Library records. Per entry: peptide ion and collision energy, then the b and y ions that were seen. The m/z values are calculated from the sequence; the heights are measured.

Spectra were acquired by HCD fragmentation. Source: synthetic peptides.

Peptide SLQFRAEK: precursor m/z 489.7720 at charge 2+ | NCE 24
[147.113,280] (y1+);
[201.123,430] (b2+);
[276.155,40] (y2+);
[329.182,110] (b3+);
[347.193,50] (y3+);
[389.714,679] (y6++);
[416.719,40] (b7++);
[446.256,240] (y7++);
[476.250,20] (b4+);
[503.294,100] (y4+);
[632.352,90] (b5+);
[650.362,519] (y5+);
[703.389,60] (b6+);
[778.421,999] (y6+);
[832.431,440] (b7+);
[891.505,10] (y7+)

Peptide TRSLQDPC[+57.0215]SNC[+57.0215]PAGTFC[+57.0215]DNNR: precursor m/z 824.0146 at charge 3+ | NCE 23
[175.119,40] (y1+);
[258.156,30] (b2+);
[289.162,30] (y2+);
[403.205,90] (y3+);
[413.169,60] (y6++);
[458.272,30] (b4+);
[463.693,30] (y7++);
[479.724,50] (b8++);
[518.232,80] (y4+);
[523.240,20] (b9++);
[576.249,679] (y10++);
[580.262,150] (b10++);
[586.331,240] (b5+);
[656.264,210] (y11++);
[660.277,799] (b11++);
[678.262,260] (y5+);
[701.358,589] (b6+);
[708.803,60] (b12++);
[713.285,30] (y12++);
[744.322,140] (b13++);
[772.833,70] (b14++);
[798.410,30] (b7+);
[823.357,110] (b15++);
[825.331,290] (y6+);
[885.343,270] (y15++);
[926.378,170] (y7+);
[942.857,60] (y16++);
[958.441,130] (b8+);
[983.400,490] (y8+);
[1045.473,80] (b9+);
[1054.437,150] (y9+);
[1106.944,20] (y19++);
[1151.490,999] (y10+);
[1159.516,180] (b10+);
[1311.521,80] (y11+);
[1319.547,290] (b11+);
[1425.563,30] (y12+);
[1512.595,20] (y13+);
[1645.706,20] (b15+)

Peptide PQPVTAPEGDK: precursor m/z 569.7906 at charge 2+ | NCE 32
[147.113,10] (y1+);
[226.119,619] (b2+);
[319.161,50] (y3+);
[422.240,10] (b4+);
[457.235,80] (y9++);
[545.257,410] (y5+);
[616.294,100] (y6+);
[717.341,200] (y7+);
[816.410,60] (y8+);
[913.463,999] (y9+)

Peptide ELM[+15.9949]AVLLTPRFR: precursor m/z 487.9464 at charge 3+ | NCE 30
[175.119,80] (y1+);
[243.134,50] (b2+);
[288.174,20] (y4++);
[322.187,10] (y2+);
[338.698,90] (y5++);
[390.169,20] (b3+);
[395.240,170] (y6++);
[451.782,829] (y7++);
[501.316,529] (y8++);
[536.835,999] (y9++);
[575.341,60] (y4+);
[610.353,260] (y10++);
[676.389,50] (y5+);
[789.473,50] (y6+);
[902.557,30] (y7+)

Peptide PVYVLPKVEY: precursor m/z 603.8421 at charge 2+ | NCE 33
[182.081,90] (y1+);
[197.128,709] (b2+);
[311.124,20] (y2+);
[360.192,450] (b3+);
[410.192,30] (y3+);
[448.784,10] (b8++);
[459.260,270] (b4+);
[538.287,80] (y4+);
[572.344,120] (b5+);
[635.340,999] (y5+);
[669.397,20] (b6+);
[748.424,280] (y6+);
[797.492,10] (b7+);
[847.492,100] (y7+);
[896.560,20] (b8+);
[1010.556,260] (y8+);
[1025.603,10] (b9+);
[1109.624,50] (y9+)

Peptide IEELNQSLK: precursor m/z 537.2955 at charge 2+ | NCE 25
[147.113,80] (y1+);
[243.134,679] (b2+);
[260.197,40] (y2+);
[347.229,90] (y3+);
[351.711,10] (y6++);
[372.177,180] (b3+);
[416.232,20] (y7++);
[475.287,50] (y4+);
[480.753,50] (y8++);
[485.261,30] (b4+);
[589.330,240] (y5+);
[599.304,10] (b5+);
[702.414,230] (y6+);
[727.362,10] (b6+);
[831.457,999] (y7+);
[960.500,390] (y8+)